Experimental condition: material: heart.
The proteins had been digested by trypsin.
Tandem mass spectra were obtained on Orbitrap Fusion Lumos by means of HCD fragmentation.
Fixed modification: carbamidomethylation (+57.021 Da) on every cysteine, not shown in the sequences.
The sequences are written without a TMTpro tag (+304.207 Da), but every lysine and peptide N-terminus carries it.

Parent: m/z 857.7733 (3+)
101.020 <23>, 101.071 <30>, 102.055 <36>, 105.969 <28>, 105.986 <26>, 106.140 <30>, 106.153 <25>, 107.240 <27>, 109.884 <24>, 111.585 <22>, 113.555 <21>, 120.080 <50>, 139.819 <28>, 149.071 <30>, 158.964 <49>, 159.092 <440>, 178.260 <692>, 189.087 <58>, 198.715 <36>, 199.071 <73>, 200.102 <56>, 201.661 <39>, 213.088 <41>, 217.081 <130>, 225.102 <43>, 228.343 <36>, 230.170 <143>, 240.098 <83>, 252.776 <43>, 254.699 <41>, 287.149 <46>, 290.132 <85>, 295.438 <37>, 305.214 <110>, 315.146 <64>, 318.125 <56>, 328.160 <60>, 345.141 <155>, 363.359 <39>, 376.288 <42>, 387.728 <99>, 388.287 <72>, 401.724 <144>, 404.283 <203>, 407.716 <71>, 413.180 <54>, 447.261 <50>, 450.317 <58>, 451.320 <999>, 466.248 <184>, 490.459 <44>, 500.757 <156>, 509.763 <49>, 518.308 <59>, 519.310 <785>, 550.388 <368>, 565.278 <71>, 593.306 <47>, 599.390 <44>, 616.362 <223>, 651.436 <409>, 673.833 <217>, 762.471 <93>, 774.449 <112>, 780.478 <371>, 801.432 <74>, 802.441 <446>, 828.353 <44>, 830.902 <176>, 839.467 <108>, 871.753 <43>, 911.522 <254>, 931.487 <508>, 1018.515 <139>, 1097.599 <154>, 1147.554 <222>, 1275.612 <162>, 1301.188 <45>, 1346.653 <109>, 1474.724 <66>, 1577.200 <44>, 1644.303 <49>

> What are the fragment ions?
{"y1": 451.320, "y2": 550.388, "y3": 651.436, "y4": 780.478, "y5": 911.522, "y6": 1097.599, "b1": 404.283, "b2": 519.310, "b3": 616.362, "b4": 802.441, "b5": 931.487, "b6": 1018.515, "b7": 1147.554, "b8": 1275.612, "b9": 1346.653, "b10": 1474.724, "y4-H2O": 762.471, "y5-H2O++": 447.261, "a1": 376.288, "a4": 774.449, "int. ES-CO": 189.087, "int. ES-H2O": 199.071, "int. QA": 200.102, "int. DP": 213.088, "int. ES": 217.081, "int. QW-CO": 287.149, "int. WM-CO": 290.132, "int. QW": 315.146, "int. WM": 318.125, "int. QAQ": 328.160, "int. SEQ": 345.141, "int. PWE": 413.180, "imm. Q": 101.071, "imm. E": 102.055, "imm. W": 159.092, "intact tag": 305.214}

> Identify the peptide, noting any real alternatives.
VDPWESEQAQWMETVK (confidence 99%)

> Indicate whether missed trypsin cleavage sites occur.
No site was missed.

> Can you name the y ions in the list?
y1, y2, y3, y4, y5 and y6.